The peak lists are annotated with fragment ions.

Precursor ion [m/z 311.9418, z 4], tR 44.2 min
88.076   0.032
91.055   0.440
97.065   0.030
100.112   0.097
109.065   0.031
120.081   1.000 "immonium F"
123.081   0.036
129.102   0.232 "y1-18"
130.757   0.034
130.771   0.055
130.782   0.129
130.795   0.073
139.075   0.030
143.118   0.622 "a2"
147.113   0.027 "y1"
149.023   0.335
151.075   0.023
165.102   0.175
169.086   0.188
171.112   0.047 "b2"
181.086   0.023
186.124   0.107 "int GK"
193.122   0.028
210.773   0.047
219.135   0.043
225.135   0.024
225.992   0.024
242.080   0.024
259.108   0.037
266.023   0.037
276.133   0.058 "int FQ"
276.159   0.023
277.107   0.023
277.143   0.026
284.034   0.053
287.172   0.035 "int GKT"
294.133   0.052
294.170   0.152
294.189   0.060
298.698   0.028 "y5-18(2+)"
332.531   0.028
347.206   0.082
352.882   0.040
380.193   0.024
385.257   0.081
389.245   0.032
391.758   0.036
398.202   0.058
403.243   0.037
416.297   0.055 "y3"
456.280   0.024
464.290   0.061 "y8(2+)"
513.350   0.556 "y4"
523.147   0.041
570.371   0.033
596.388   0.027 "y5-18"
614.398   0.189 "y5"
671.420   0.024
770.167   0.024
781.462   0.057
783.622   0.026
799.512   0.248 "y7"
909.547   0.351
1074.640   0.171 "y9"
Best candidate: GLFQGKTPLRK (99%)
Mods: none
Elemental formula: C57H97N17O14
Explained intensity: 51%
Bonds covered: 7 of 10
Protein: Targeting protein for Xklp2 (TPX2, Q9ULW0)
Location: 53-63
Organism: Homo sapiens
Residues whose order the peaks leave open: G1-L2, G5-K6, L9-R10

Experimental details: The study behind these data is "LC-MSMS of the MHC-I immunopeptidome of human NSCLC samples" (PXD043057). In terms of species, the sample is from Homo sapiens. Sample details: material: lung tumor tissue; clinical group: non-small cell lung carcinoma; extract: MHC class I immunoprecipitation (W6/32), eluted peptides. Proteolytic digestion was not part of the sample preparation. Mass spectrometer: orbitrap.